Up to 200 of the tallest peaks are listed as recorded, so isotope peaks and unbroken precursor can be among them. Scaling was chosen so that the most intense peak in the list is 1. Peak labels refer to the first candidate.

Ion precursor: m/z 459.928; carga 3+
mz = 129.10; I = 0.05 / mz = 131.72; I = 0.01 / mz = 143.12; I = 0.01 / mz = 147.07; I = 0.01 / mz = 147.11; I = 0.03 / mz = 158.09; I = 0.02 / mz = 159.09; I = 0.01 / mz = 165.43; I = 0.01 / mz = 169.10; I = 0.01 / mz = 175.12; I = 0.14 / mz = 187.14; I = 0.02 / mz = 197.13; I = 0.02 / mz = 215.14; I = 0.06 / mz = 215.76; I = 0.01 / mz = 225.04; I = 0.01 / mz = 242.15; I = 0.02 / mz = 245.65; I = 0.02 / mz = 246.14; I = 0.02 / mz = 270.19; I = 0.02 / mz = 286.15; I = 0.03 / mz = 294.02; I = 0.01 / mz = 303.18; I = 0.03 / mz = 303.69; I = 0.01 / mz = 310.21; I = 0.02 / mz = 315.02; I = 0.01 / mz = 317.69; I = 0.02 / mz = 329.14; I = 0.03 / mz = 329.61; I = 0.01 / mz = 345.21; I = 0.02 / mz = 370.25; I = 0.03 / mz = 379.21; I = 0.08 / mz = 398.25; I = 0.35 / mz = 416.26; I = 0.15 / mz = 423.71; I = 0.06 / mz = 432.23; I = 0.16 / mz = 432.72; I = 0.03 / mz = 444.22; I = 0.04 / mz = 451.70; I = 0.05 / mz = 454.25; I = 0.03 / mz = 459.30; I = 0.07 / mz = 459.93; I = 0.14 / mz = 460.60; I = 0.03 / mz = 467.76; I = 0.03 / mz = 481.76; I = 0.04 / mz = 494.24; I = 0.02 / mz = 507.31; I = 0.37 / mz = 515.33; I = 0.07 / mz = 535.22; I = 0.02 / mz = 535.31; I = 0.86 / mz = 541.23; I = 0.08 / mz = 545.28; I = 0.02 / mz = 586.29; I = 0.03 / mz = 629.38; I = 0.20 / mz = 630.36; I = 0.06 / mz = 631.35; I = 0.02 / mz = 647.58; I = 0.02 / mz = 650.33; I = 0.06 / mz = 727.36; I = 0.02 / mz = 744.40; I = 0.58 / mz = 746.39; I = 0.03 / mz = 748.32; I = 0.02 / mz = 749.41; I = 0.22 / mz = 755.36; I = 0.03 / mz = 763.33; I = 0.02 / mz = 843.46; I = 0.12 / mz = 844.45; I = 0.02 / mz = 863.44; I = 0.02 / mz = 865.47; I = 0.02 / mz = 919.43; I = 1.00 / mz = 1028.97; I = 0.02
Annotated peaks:
| m/z | ion |
|---|---|
| 175.12 | y1 |
| 303.18 | y2 |
| 416.26 | y3 |
| 515.33 | y4 |
| 629.38 | y5 |
| 744.40 | y6 |
| 843.46 | y7 |
| 270.19 | b2 |
| 398.25 | b3 |
| 535.31 | b4 |
| 317.69 | b5²⁺ |
| 749.41 | b6 |
| 863.44 | b7 |
| 432.23 | b7²⁺ |
| 481.76 | b8²⁺ |
| 158.09 | y1-NH3 |
| 286.15 | y2-NH3 |
| 727.36 | y6-NH3 |
| 423.71 | b7-NH3²⁺ |
| 370.25 | a3 |
| 507.31 | a4 |
| 454.25 | p-NH3³⁺ |
| 459.93 | p³⁺ |
| 242.15 | internal LQ |
| 329.14 | internal VDN |
| 379.21 | internal LQH |
Suggested sequence: RLQHVDNVLQR (confidence 99%)
PTMs: none
Chemical formula: C58H100N22O17
Explained intensity: 64%
Bonds covered: 9 of 10
Neutral mass: 1376.762 Da
Order taken from the database: R1-L2

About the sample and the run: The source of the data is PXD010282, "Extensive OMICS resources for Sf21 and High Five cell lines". The study covers Spodoptera frugiperda and Trichoplusia ni. Sample conditions: strain: High Five; material: cells; extract: tryptic peptides, high pH reversed-phase prefractionated; method: MaxQuant Andromeda peak list, HCD FTMS. The sample was digested using trypsin. Peaks come from MaxQuant's processed lists, in which most multiply charged fragments are given as 1+.